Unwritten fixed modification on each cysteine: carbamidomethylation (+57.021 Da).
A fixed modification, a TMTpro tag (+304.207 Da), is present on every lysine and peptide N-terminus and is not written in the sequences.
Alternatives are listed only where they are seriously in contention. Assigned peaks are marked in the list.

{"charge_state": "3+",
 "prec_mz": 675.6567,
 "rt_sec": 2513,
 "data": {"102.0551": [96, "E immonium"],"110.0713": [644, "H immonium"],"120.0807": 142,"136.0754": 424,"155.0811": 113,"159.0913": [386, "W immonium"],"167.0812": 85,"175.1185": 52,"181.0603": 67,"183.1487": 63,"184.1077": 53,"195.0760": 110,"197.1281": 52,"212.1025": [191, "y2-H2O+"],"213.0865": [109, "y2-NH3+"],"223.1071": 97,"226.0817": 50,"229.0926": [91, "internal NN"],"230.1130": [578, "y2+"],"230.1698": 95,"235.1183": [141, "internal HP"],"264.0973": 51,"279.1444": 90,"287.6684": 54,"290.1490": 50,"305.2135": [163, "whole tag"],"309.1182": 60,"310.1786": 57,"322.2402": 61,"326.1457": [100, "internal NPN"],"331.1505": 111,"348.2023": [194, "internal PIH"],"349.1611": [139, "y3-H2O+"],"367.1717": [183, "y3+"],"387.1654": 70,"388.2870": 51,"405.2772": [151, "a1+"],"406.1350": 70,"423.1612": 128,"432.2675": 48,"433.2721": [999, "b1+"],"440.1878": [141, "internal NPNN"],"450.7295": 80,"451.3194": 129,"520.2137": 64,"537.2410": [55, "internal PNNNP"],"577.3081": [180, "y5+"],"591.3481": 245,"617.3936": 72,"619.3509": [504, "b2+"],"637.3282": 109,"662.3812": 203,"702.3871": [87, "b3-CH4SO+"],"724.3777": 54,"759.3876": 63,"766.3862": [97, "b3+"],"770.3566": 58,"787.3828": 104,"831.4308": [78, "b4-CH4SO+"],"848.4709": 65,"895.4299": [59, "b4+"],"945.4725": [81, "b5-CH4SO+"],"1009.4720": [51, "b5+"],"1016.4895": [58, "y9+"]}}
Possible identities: {"QWM[+15.9949]ENPNNNPIHPN": "99%"}
Formula: C81[13C]7H130N24[15N]2O27S; Backbone bonds with an ion: 8 of 13; From protein: Aminopeptidase N (ANPEP, P15144); Peptide ends: one end was not made by the enzyme; Order not fixed by the main ion series: P6-N9, P10-I11, P13-N14

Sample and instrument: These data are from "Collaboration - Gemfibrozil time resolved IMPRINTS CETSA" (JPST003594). This one is from Homo sapiens. The sample: strain: PC3; fraction: 5. Digest: trypsin. The measurements used Q Exactive as the mass spectrometer and HCD for fragmentation.